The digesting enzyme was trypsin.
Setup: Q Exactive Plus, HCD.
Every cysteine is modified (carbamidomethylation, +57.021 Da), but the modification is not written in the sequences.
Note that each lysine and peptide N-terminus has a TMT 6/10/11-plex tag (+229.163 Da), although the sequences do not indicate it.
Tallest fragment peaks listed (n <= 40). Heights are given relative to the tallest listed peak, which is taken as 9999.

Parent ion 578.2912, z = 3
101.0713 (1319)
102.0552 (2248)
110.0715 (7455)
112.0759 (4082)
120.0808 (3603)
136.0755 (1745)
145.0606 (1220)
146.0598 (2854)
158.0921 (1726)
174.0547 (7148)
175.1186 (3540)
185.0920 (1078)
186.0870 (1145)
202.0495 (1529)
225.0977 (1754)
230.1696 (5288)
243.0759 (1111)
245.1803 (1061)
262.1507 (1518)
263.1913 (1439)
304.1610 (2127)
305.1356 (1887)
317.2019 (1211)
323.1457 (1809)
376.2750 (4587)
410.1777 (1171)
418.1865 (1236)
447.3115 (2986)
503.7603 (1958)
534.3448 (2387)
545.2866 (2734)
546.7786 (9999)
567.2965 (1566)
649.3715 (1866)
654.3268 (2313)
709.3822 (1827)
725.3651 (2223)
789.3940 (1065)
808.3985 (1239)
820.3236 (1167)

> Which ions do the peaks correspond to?
376.28 y1; 447.31 y2; 534.34 y3; 649.37 y4; 317.20 b1; 567.30 b3; 654.33 b4; 725.37 b5; 808.40 b6-H2O; 102.06 Imm-E; 136.08 Imm-Y; 230.17 tag ion

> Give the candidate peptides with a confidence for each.
- SYSSATEEDSAK (99%)

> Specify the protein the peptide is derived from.
Protein SREK1IP1 (Srek1ip1, Q4V9W2), residues 94 to 105.